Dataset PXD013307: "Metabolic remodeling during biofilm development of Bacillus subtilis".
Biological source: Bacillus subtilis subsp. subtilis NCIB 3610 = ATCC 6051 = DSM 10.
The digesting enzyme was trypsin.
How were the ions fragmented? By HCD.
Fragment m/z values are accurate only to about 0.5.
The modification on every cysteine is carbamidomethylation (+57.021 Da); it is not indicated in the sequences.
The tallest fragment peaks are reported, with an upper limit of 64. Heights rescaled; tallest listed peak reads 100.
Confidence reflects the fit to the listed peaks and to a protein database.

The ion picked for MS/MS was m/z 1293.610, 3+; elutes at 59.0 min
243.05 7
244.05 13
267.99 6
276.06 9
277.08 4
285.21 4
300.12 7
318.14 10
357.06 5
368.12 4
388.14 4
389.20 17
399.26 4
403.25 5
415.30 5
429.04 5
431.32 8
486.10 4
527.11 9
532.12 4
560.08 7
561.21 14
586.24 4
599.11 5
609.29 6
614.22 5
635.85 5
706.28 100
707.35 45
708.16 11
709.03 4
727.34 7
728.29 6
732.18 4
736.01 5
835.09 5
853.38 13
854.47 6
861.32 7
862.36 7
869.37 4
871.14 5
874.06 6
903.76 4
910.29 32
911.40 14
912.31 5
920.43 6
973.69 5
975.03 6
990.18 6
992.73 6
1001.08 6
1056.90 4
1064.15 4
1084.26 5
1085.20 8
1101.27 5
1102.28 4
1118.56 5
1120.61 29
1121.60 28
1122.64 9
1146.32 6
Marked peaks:
- 276.06: y2 +EK
- 389.20: y3 +L
- 609.29: y5 +GY
- 706.28: y6 +P
- 853.38: y7 +F
- 910.29: y8 +G
- 1120.61: y10 +PL
- 561.21: y10^2+
- 285.21: b2 +QR
- 527.11: b4 +IE
- 614.22: b5 +S
- 727.34: b6 +L
- 707.35: y6 13C
- 854.47: y7 13C
- 911.40: y8 13C
Best candidate: QRIESLMDEQSFEEFNQGM[+15.9949]LSENPLGFPGYLEK
Estimated confidence: toss-up
Alternative assignments: QRIESLM[+15.9949]DEQSFEEFNQGMLSENPLGFPGYLEK, toss-up
Source protein: Acetyl-coenzyme A carboxylase carboxyl transferase subunit beta (accD, C0SP93); Protein's organism: Bacillus subtilis; Precursor neutral mass: 3877.808 Da